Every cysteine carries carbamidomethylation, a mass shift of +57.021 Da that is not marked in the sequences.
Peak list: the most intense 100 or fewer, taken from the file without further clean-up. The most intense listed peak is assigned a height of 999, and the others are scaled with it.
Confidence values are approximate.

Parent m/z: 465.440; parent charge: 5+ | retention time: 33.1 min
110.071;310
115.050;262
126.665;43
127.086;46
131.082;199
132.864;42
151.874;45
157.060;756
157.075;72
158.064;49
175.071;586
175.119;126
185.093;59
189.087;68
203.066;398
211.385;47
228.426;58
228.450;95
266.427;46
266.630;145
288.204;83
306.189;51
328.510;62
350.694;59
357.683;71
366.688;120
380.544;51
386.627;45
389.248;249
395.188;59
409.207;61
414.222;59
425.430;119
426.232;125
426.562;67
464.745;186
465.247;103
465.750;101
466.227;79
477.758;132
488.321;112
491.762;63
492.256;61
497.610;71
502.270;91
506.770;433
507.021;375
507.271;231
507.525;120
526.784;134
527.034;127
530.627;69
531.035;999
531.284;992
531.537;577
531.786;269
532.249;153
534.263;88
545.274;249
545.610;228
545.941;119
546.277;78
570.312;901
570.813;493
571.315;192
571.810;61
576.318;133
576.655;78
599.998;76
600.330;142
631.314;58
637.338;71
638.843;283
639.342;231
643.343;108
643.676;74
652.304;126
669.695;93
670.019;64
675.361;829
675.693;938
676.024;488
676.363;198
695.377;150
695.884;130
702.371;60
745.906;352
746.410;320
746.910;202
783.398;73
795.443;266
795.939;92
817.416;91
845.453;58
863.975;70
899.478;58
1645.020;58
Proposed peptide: SDPPEAHVTLHPRPEGDVTLR (very high, 99%)
Intensity explained: 49%
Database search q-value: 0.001
Neutral mass: 2322.164 Da
Residues the ladder does not order: S1-D2, P4-E5, P12-D17
Matched peaks: 110.071: imm. H, 175.071: a2, 175.119: y1, 203.066: b2, 288.204: y2, 380.544: y10^3, 389.248: y3, 426.232: y11^3, 488.321: y4, 497.610: y13^3, 530.627: y14^3, 532.249: int PPEAH, 570.312: y10^2, 570.813: y10^2+i, 571.315: y10^2+2i, 576.318: y15^3, 576.655: y15^3+i, 599.998: y16^3, 600.330: y16^3+i, 638.843: y11^2, 639.342: y11^2+i, 643.343: y6-NH3, 652.304: int PRPEGD, 675.361: y18^3, 675.693: y18^3+i, 676.024: y18^3+2i, 676.363: y18^3+3i, 695.377: y12^2, 695.884: y12^2+i, 745.906: y13^2, 746.410: y13^2+i, 746.910: y13^2+2i, 795.443: y14^2, 795.939: y14^2+i, 863.975: y15^2, 899.478: y16^2

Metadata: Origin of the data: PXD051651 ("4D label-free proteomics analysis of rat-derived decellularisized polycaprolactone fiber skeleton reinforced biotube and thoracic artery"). Material from Rattus norvegicus was analysed. Enzymatic digestion was performed using trypsin. Measured on Orbitrap Fusion (HCD).